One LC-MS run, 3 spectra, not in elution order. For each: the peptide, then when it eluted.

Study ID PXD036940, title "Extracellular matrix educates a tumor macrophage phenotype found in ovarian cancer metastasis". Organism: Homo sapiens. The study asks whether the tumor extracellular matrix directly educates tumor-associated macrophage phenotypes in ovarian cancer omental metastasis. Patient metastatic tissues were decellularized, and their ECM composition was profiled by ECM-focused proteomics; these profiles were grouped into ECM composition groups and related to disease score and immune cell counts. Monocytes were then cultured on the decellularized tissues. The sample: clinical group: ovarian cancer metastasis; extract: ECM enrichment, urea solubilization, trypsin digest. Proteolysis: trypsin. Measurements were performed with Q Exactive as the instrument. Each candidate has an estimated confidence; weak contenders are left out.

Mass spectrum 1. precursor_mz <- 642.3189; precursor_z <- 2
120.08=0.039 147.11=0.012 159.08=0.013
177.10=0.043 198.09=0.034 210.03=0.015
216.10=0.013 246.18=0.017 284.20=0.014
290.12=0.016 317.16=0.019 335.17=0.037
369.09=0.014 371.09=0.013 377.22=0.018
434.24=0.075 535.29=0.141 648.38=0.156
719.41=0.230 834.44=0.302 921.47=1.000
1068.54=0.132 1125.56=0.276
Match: ASGFSDALTGMVK [very high]
What each peak is: 120.08 F immonium; 147.11 y1; 159.08 b2; 198.09 b3-18; 216.10 b3; 246.18 y2; 290.12 internal TGM; 377.22 y3; 434.24 y4; 535.29 y5; 648.38 y6; 719.41 y7; 834.44 y8; 921.47 y9; 1068.54 y10; 1125.56 y11
RT (min): 78.3

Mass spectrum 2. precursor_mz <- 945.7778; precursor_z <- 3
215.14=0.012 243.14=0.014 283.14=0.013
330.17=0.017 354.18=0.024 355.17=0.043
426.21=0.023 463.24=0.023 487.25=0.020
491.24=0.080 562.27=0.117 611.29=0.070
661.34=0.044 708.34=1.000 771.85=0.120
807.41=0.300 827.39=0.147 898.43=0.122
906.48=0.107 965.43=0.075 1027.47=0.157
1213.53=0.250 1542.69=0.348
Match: IESSSSHVAEGETLDLNC(cam)VVPGQAHAQ [very high]
What each peak is: 215.14 a2; 243.14 b2; 283.14 internal PGQ; 330.17 b3; 354.18 internal PGQA; 355.17 y3; 426.21 y4; 491.24 internal PGQAH; 562.27 internal PGQAHA; 611.29 y6; 708.34 y7; 771.85 b15^2; 807.41 y8; 827.39 b8; 898.43 b9; 906.48 y9; 965.43 b18^2; 1027.47 b10; 1213.53 b12; 1542.69 b15
RT (min): 70.1

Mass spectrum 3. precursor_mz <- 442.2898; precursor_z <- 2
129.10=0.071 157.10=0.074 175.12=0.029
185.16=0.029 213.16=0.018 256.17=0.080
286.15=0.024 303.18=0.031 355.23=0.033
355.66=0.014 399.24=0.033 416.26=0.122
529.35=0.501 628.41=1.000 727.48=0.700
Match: (carb)-IVVLLQR [high]
What each peak is: 129.10 a1; 157.10 b1; 175.12 y1; 185.16 internal VL-28; 213.16 internal VL; 256.17 b2; 286.15 y2-17; 303.18 y2; 355.23 b3; 399.24 y3-17; 416.26 y3; 529.35 y4; 628.41 y5; 727.48 y6
RT (min): 116.8